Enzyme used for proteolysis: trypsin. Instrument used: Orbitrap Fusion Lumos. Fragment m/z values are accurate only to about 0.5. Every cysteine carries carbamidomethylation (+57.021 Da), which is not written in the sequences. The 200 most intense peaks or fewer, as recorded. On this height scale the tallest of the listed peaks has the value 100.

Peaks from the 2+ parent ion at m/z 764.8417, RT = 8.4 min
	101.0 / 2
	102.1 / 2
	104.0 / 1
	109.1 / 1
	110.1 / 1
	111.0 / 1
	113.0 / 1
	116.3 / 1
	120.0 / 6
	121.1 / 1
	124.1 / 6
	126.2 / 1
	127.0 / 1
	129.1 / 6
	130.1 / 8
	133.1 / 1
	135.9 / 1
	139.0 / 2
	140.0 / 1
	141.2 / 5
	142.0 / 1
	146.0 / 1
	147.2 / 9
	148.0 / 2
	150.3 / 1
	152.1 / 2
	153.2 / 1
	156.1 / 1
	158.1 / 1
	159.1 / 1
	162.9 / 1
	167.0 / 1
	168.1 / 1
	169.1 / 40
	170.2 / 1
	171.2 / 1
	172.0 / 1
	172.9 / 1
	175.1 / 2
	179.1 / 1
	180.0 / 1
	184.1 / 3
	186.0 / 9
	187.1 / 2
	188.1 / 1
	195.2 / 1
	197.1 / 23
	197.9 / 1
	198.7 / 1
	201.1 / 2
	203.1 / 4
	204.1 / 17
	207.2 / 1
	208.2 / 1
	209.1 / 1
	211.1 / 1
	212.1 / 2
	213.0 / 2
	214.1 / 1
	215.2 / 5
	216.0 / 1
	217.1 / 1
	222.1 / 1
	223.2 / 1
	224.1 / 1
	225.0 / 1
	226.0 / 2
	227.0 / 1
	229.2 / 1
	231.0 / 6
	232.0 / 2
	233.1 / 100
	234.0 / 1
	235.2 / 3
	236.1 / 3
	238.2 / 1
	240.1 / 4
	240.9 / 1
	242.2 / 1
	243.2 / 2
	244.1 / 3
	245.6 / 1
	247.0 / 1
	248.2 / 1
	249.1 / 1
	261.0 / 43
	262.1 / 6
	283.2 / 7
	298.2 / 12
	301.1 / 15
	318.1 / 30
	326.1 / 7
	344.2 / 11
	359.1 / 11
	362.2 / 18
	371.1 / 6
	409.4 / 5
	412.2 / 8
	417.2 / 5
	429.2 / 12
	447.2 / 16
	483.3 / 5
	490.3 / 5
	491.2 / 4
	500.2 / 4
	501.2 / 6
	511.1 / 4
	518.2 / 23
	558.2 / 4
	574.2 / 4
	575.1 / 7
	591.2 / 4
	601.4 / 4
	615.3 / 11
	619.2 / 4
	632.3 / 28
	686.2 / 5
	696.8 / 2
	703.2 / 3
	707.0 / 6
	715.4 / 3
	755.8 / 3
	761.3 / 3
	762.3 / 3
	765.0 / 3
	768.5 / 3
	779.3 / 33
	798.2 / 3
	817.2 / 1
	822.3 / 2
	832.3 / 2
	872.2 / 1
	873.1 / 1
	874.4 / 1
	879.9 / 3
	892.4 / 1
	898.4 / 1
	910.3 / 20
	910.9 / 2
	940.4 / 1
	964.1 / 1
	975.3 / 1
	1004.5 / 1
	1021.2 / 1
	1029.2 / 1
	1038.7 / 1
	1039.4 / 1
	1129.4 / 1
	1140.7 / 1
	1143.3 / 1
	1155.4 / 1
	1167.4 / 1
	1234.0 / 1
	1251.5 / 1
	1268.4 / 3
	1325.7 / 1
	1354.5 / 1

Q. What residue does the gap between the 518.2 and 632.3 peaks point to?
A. The gap equals 114.1 and corresponds to asparagine (N), which has a residue mass of 114.0.

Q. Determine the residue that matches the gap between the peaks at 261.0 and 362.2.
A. The gap comes to 101.2. The residue that fits is threonine (T), residue mass 101.0.

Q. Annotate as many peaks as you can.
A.
- 147.2: y1
- 204.1: y2
- 318.1: y3
- 447.2: y4
- 518.2: y5
- 632.3: y6
- 779.3: y7
- 910.3: y8
- 261.0: b2
- 362.2: b3
- 619.2: b5
- 129.1: y1-H2O
- 130.1: y1-NH3
- 186.0: y2-H2O
- 301.1: y3-NH3
- 429.2: y4-H2O
- 500.2: y5-H2O
- 501.2: y5-NH3
- 615.3: y6-NH3
- 761.3: y7-H2O
- 344.2: b3-H2O
- 601.4: b5-H2O
- 233.1: a2
- 591.2: a5
- 755.8: prec-H2O++

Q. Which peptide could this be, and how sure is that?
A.
- M(+15.99)LTEQMFNAENGK (confidence 99%)